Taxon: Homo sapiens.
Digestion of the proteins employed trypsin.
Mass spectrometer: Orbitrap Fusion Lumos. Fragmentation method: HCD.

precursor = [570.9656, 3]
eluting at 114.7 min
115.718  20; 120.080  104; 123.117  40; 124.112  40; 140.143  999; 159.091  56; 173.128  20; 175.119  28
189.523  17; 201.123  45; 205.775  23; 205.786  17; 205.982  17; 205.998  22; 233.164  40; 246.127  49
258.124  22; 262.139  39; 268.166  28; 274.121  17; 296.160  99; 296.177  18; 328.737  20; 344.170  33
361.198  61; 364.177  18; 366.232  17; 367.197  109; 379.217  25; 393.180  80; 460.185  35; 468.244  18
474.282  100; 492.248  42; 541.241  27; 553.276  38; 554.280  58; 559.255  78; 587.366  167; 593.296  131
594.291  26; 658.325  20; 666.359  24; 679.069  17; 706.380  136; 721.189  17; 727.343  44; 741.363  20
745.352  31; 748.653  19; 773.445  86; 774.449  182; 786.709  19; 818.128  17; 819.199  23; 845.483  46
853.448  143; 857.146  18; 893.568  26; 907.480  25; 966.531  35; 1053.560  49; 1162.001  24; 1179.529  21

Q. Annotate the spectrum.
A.
immonium F 120.080
a2 246.127
y2 262.139
b2 274.121
y3 393.180
b4 460.185
y4 492.248
b5-18 541.241
b5 559.255
y5 593.296
b6 658.325
y6 706.380
b7-18 727.343
b7 745.352
y7 853.448
y8 966.531
y9 1053.560

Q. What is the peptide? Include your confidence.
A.
1. C[Carbamidomethyl]IADVVSLFITVMDK (secure)

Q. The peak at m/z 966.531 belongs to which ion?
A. The ion observed at m/z 966.531 is y8. It represents the last 8 residues (LFITVMDK), charge 1+.

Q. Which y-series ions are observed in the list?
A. y2, y3, y4, y5, y6, y7, y8 and y9.